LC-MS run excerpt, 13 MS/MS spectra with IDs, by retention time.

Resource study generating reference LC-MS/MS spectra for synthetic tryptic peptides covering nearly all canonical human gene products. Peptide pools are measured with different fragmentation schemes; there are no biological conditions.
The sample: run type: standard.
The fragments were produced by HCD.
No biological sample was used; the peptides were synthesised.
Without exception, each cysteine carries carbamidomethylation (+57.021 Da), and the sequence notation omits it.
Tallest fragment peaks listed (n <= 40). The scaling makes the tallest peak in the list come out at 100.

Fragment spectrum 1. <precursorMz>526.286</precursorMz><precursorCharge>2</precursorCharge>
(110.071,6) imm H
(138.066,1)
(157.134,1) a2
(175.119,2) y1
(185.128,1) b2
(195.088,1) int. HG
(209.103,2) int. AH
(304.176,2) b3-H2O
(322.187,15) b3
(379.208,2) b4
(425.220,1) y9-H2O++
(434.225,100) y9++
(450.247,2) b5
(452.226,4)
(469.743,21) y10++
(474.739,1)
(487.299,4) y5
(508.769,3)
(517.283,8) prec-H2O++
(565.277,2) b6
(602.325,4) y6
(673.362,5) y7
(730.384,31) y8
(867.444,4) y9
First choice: IAHGADAVAAR (confidence 0.99)
Intensity explained: 96%
Bonds covered: 7 of 10

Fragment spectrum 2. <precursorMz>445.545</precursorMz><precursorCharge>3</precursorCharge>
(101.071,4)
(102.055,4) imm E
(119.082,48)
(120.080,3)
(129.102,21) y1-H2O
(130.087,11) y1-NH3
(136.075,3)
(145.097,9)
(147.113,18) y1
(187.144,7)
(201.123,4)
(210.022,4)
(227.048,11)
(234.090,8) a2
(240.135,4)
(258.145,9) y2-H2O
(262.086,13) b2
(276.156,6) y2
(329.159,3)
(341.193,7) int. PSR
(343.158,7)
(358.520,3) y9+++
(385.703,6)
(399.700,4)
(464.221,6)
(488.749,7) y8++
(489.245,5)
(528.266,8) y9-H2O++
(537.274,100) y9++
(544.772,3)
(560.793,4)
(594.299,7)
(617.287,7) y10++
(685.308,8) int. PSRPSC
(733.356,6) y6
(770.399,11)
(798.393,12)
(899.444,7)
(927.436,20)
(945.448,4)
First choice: TCPSRPSCLEK (confidence 0.99)
Intensity explained: 55%
Bonds covered: 6 of 10

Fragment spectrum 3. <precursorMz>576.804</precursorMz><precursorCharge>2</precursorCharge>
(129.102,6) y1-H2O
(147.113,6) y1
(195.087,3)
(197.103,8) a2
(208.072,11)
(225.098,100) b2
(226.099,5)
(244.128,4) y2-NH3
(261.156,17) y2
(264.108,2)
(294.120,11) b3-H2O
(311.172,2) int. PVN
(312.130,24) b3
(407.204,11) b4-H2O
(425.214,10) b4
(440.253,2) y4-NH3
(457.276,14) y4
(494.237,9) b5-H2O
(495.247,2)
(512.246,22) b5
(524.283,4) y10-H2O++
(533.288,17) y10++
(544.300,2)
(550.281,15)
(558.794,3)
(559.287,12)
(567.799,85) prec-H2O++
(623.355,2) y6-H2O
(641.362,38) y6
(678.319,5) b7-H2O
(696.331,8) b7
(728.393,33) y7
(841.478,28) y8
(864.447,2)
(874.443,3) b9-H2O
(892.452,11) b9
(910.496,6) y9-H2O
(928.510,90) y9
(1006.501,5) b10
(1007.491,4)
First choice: SHSLSPSPVNK (confidence 0.99)
Intensity explained: 90%
Bonds covered: 8 of 10

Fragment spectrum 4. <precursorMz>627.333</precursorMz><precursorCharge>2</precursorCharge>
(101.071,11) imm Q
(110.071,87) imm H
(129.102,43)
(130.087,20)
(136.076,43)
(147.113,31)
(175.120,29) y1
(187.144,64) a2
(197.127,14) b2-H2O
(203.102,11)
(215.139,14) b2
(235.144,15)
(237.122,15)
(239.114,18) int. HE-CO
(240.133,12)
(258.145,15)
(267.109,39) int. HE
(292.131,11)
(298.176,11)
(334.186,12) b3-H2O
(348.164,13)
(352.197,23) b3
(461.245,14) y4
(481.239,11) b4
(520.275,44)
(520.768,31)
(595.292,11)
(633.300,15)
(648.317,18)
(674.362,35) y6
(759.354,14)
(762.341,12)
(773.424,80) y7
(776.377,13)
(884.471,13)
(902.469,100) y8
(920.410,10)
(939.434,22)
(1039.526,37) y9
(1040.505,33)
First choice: TIHEVNVQGTR (confidence 0.99)
Intensity explained: 55%
Bonds covered: 6 of 10

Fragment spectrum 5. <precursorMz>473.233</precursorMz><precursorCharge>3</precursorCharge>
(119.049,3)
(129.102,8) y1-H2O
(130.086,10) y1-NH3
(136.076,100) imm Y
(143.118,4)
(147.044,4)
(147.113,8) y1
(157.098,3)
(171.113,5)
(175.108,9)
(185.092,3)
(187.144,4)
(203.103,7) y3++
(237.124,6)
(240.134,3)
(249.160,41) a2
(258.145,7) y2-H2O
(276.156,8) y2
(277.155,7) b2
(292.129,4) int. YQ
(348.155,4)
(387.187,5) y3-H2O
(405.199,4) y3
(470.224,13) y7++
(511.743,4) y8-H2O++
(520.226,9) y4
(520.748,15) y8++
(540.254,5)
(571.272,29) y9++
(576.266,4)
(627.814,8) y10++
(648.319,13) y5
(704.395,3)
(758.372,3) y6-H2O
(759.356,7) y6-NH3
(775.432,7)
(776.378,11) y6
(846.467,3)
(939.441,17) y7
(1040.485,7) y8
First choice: YLTTYQKDEEK (confidence 0.99)
Intensity explained: 83%
Bonds covered: 10 of 10

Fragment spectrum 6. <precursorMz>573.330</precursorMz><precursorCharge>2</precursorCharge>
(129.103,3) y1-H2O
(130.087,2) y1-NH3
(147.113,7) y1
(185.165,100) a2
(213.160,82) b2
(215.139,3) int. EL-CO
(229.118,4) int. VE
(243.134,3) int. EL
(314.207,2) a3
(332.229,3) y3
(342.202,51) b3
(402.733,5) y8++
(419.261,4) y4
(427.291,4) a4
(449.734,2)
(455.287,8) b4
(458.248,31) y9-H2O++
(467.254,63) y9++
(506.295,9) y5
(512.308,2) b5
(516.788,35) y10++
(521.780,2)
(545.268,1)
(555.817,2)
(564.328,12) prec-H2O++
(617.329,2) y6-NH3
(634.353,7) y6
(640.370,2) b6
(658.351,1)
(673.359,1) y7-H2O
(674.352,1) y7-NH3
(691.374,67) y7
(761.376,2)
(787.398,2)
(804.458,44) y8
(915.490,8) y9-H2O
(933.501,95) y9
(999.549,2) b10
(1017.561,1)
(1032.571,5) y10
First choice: LVELGQSSGKK (confidence 0.99)
Intensity explained: 98%
Bonds covered: 9 of 10

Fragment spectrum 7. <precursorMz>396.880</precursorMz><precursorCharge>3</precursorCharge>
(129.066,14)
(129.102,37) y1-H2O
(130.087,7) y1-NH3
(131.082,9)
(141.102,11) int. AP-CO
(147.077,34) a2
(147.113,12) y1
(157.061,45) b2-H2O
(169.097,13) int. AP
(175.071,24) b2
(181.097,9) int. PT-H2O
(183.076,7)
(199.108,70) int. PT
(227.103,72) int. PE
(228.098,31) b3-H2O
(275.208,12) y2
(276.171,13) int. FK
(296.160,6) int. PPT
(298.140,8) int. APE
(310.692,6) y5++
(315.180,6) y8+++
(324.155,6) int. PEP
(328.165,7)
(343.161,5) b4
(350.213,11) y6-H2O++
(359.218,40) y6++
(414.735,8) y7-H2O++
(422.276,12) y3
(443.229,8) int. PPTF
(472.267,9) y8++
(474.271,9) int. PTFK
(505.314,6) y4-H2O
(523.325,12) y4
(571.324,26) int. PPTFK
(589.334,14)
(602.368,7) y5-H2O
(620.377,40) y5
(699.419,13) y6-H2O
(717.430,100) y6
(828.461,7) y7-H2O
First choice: SSAPEPPTFKK (confidence 0.99)
Intensity explained: 94%
Bonds covered: 9 of 10

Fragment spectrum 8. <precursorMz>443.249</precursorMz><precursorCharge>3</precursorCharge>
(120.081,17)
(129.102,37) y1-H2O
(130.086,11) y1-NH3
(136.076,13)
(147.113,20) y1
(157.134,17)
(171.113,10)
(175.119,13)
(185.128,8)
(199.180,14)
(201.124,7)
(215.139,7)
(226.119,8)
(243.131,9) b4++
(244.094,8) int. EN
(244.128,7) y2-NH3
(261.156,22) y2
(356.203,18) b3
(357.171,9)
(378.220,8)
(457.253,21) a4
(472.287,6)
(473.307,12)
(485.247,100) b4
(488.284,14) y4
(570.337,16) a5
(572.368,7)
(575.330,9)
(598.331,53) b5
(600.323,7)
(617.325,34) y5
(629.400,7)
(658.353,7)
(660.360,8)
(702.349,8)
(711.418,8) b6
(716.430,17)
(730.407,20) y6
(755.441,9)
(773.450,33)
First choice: RAQELIENINK (confidence 0.99)
Intensity explained: 61%
Bonds covered: 7 of 10

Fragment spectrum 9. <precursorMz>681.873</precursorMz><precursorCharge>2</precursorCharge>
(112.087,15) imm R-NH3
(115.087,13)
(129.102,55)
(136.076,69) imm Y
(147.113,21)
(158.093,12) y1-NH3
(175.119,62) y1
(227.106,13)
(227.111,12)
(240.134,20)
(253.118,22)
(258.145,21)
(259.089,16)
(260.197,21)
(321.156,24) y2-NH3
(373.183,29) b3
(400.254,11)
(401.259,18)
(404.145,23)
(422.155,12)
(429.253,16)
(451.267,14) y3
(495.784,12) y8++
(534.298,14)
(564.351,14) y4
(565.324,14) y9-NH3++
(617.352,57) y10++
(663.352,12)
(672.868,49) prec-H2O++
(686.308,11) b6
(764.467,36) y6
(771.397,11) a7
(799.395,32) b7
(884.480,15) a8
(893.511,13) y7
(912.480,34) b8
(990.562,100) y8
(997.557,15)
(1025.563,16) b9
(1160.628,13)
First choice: ESRPESIIIYR (confidence 0.99)
Intensity explained: 65%
Bonds covered: 9 of 10

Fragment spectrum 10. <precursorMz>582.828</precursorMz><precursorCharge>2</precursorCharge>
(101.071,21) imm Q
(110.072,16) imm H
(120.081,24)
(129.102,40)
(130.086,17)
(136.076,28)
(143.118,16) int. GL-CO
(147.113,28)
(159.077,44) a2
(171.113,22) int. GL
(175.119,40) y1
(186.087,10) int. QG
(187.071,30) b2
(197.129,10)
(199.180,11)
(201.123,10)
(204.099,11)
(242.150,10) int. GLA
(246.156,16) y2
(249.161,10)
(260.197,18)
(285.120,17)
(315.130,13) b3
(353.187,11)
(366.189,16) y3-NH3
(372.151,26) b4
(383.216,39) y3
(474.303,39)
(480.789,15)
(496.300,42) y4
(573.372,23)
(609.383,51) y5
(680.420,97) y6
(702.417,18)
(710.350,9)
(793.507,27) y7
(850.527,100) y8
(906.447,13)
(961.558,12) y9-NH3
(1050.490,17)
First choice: DAQGLALIHAR (confidence 0.99)
Intensity explained: 64%
Bonds covered: 9 of 10

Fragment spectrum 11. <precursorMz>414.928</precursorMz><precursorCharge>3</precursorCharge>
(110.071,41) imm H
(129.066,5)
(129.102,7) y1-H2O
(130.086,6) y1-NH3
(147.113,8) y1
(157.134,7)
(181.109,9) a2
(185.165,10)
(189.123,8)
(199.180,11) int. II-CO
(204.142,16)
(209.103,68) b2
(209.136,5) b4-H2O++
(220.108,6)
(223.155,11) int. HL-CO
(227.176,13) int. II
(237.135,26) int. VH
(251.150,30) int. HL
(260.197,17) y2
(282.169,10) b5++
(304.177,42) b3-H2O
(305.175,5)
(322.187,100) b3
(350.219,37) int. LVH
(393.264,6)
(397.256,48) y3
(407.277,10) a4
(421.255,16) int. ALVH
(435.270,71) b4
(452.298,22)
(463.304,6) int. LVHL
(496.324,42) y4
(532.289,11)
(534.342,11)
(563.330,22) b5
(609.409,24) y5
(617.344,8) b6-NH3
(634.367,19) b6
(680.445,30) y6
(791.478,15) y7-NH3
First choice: HAIIQALVHLK (confidence 0.99)
Intensity explained: 88%
Bonds covered: 9 of 10

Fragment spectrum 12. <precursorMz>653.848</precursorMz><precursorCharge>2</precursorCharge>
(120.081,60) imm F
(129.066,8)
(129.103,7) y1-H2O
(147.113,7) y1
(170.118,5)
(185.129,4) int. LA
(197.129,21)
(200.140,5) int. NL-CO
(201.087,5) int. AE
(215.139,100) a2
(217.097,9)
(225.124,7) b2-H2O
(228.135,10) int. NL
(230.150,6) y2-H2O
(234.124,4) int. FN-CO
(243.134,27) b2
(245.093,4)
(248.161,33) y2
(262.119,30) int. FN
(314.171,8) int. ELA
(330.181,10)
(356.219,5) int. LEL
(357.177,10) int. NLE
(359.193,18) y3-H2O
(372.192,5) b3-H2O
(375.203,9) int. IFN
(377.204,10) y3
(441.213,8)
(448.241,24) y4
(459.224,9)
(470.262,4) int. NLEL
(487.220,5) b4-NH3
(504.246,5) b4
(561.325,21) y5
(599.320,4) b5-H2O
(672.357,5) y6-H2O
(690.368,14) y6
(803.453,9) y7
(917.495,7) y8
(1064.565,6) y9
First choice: EIFNLELAETK (confidence 0.99)
Intensity explained: 86%
Bonds covered: 9 of 10

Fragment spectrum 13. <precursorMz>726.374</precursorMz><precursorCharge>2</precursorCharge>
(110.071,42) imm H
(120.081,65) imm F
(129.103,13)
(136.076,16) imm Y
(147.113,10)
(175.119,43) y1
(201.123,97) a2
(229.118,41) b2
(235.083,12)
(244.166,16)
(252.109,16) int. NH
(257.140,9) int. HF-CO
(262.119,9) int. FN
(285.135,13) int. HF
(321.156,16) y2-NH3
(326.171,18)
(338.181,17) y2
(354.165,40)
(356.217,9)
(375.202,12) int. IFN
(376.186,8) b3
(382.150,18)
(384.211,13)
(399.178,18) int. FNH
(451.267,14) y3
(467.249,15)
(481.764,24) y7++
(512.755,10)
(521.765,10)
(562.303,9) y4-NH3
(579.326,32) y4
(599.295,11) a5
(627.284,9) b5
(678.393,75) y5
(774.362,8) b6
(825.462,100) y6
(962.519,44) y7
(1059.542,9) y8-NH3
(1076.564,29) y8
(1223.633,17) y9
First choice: DIFNHFVQLYR (confidence 0.99)
Intensity explained: 81%
Bonds covered: 9 of 10